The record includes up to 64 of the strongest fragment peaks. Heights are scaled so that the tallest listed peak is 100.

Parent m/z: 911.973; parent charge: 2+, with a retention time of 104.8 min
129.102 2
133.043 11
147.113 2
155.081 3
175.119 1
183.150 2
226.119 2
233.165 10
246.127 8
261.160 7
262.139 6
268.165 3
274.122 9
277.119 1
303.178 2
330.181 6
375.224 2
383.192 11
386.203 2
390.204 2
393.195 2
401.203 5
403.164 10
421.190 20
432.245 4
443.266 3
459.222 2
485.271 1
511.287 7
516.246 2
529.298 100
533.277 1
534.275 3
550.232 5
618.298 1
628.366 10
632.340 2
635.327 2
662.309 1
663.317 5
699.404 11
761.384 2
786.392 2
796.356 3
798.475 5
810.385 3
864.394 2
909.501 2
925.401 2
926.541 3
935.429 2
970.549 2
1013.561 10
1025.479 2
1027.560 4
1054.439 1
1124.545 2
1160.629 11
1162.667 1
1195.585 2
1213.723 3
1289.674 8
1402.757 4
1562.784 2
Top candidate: FLC(+57.02)LEFSQVAVPGLDK [0.99]
Formula: C84H131N19O24S
Cleavages seen: 13 of 15
Source protein: Ubiquinone/menaquinone biosynthesis C-methyltransferase UbiE (ubiE, A0ABX6EH67)
Neutral mass: 1821.931 Da
Matched peaks:
- y5, 529.30
- b3, 421.19
- y7, 699.40
- immonium C(cam), 133.04
- y11, 1160.63
- int. PGLD, 383.19
- int. C(+57.02)LE, 403.16
- y6, 628.37
- y10, 1013.56
- a2, 233.17
- int. LC(+57.02), 274.12
- y12, 1289.67
- int. LC(+57.02)-CO, 246.13
- y5-H2O, 511.29
- b2, 261.16
- y2, 262.14
- y8, 798.48
- int. C(+57.02)LEF, 550.23
- b5, 663.32
- y4, 432.25
- y13, 1402.76
- int. PG, 155.08
- int. AVP, 268.17
- b4, 534.28
- b6, 810.39
- y14, 1562.78
- y3, 375.22
- b9, 1124.55
- int. LEF, 390.20
- y1, 147.11
- b10, 1195.59
- int. SQVA, 386.20
- int. LC(+57.02)LE, 516.25
- y9-NH3, 909.50
- y1-H2O, 129.10
- b8, 1025.48
- a3, 393.20
- int. EF, 277.12

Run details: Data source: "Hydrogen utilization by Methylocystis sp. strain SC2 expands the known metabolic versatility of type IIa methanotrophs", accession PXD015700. Species: Methylocystis hydrogenophila. The sample: strain: SC2; material: cells. Enzymatic digestion was performed using trypsin. The data come from Q Exactive.